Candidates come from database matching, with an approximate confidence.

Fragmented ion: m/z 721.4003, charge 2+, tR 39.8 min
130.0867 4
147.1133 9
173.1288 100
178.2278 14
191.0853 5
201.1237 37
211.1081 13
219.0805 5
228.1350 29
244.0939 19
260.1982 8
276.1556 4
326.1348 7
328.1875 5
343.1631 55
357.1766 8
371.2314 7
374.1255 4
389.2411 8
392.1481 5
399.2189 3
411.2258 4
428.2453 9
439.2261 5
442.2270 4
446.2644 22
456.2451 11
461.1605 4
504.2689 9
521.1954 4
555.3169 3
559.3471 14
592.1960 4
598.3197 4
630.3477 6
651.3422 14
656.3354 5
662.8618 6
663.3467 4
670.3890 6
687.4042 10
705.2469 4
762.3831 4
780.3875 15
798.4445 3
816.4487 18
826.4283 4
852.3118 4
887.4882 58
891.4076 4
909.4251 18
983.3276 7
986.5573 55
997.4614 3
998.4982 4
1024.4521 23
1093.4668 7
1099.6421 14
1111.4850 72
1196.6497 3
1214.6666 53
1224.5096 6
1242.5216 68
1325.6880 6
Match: VQDIVAEQLGIEK - high, 99%
PTMs: none
Chemical formula: C63H108N16O22
Calculated mass: 1440.7824 Da
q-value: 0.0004
Measured neutral mass: 1440.786 Da
Residues whose order the peaks leave open: V1-Q2
Matched peaks: 147.1133 y1 | 276.1556 y2 | 389.2411 y3 | 446.2644 y4 | 559.3471 y5 | 687.4042 y6 | 816.4487 y7 | 887.4882 y8 | 986.5573 y9 | 1099.6421 y10 | 1214.6666 y11 | 228.1350 b2 | 343.1631 b3 | 456.2451 b4 | 555.3169 b5 | 130.0867 y1-NH3 | 371.2314 y3-H2O | 798.4445 y7-H2O | 1196.6497 y11-H2O | 1325.6880 y12-NH3 | 662.8618 y12-H2O(2+) | 663.3467 y12-NH3(2+) | 211.1081 b2-NH3 | 326.1348 b3-NH3 | 439.2261 b4-NH3 | 244.0939 int QD | 328.1875 int DIV | 357.1766 int QDI

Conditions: The analysed material came from Pyropia haitanensis. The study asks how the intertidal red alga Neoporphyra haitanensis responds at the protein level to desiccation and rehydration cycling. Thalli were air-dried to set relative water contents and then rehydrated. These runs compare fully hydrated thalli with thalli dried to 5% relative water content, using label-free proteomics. Experimental condition: material: thalli; treatment: hydrated (control). Proteins were cut into peptides with trypsin. MS instrument: Orbitrap Fusion Lumos | fragmentation: HCD.